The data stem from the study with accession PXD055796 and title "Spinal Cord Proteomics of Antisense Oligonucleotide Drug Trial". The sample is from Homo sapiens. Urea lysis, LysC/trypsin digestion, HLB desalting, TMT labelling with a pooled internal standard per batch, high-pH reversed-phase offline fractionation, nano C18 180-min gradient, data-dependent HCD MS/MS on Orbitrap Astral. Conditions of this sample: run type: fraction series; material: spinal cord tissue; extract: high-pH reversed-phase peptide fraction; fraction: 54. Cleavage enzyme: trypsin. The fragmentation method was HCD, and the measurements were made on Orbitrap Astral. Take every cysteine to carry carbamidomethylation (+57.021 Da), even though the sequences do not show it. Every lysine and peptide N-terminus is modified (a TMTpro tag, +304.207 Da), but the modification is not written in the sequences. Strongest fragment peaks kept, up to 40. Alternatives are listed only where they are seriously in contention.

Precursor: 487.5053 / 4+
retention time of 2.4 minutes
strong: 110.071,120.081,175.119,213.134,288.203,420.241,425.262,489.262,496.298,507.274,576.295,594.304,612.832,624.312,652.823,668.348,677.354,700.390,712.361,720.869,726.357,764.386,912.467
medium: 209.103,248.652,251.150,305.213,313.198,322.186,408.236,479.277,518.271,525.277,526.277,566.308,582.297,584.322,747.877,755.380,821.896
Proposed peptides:
#1 DSSEGVRPDGFAHIR	very high, 99%
PTMs: only the fixed ones | Molecular formula: C77[13C]7H132N24[15N]2O27 | Monoisotopic mass: 1945.9931 Da | Precursor mass error: -0.5 ppm | Explained intensity: 97% | From protein: Collagen alpha-3(VI) chain (COL6A3, P12111) | Organism: Homo sapiens | Residues the ladder does not order: V6-R7, P8-D9
Marked peaks:
y1 175.12
y2 288.20
y3 425.26
y3++ 213.13
y4 496.30
y4++ 248.65
y5++ 322.19
y6 700.39
y8 912.47
y10++ 584.32
y11++ 612.83
y12++ 677.35
y13++ 720.87
y14++ 764.39
b1 420.24
b2 507.27
b3 594.30
b7++ 518.27
b9++ 624.31
b10++ 652.82
b11++ 726.36
y3-NH3 408.24
y9-NH3++ 526.28
y12-H2O++ 668.35
y13-NH3++ 712.36
y14-H2O++ 755.38
b2-H2O 489.26
b3-H2O 576.30
b13-NH3++ 821.90
a2 479.28
a3 566.31
int(AH) 209.10
int(HI) 251.15
int(GVR) 313.20
immonium H 110.07
immonium F 120.08
intact tag 305.21